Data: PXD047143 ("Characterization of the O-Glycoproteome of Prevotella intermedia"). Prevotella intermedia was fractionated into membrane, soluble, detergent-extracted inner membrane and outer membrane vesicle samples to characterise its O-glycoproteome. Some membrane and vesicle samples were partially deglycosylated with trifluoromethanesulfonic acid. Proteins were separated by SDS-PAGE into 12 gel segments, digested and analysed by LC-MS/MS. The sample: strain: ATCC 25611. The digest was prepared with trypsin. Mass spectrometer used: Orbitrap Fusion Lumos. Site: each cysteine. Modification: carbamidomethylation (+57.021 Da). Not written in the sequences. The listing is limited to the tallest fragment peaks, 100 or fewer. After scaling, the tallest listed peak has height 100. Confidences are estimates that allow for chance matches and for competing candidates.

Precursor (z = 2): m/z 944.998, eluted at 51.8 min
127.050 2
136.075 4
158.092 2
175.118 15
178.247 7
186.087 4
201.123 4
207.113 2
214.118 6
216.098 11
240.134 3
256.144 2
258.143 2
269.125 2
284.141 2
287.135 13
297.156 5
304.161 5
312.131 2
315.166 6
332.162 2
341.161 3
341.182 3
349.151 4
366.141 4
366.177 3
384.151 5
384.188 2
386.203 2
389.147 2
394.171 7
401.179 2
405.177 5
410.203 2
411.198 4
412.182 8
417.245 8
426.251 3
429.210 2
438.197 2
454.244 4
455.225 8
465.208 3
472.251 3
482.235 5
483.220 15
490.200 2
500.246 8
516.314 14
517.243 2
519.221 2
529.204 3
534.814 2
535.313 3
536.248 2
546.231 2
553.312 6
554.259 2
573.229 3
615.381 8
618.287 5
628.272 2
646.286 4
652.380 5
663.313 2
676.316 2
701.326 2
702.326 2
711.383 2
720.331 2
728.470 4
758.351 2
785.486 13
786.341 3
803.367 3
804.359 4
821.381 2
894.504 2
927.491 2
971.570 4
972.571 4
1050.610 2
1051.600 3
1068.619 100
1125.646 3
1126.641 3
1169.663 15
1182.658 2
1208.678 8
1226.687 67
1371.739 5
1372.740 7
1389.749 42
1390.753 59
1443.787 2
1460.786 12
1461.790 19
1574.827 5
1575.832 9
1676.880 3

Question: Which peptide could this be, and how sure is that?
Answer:
1. GGVTNAYGTPWGLVVLER (99%)

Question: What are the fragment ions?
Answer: 175.118: y1+, 304.161: y2+, 417.245: y3+, 516.314: y4+, 615.381: y5+, 728.470: y6+, 785.486: y7+, 971.570: y8+, 1068.619: y9+, 534.814: y9++, 1169.663: y10+, 1226.687: y11+, 1389.749: y12+, 1460.786: y13+, 1574.827: y14+, 214.118: b3+, 315.166: b4+, 429.210: b5+, 500.246: b6+, 663.313: b7+, 720.331: b8+, 821.381: b9+, 158.092: y1-NH3+, 287.135: y2-NH3+, 1050.610: y9-H2O+, 1051.600: y9-NH3+, 1208.678: y11-H2O+, 1371.739: y12-H2O+, 297.156: b4-H2O+, 411.198: b5-H2O+, 412.182: b5-NH3+, 482.235: b6-H2O+, 483.220: b6-NH3+, 646.286: b7-NH3+, 702.326: b8-H2O+, 803.367: b9-H2O+, 472.251: a6+, 186.087: internal-NA, 201.123: internal-VT, 216.098: internal-TN, 240.134: internal-GVT-H2O, 256.144: internal-PW-CO, 258.143: internal-GVT, 284.141: internal-PW, 341.161: internal-PWG, 349.151: internal-NAY, 386.203: internal-VTNA, 454.244: internal-PWGL, 553.312: internal-PWGLV, 652.380: internal-PWGLVV, 136.075: imm(Y), 972.571: y8+ M+1, 1372.740: y12-H2O+ M+1, 1390.753: y12+ M+1, 1461.790: y13+ M+1, 1575.832: y14+ M+1

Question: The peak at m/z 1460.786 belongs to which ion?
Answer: What appears at m/z 1460.786 is y13+, namely the last 13 residues (AYGTPWGLVVLER), charge 1+.

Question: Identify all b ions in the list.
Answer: b3, b4, b5, b6, b7, b8 and b9.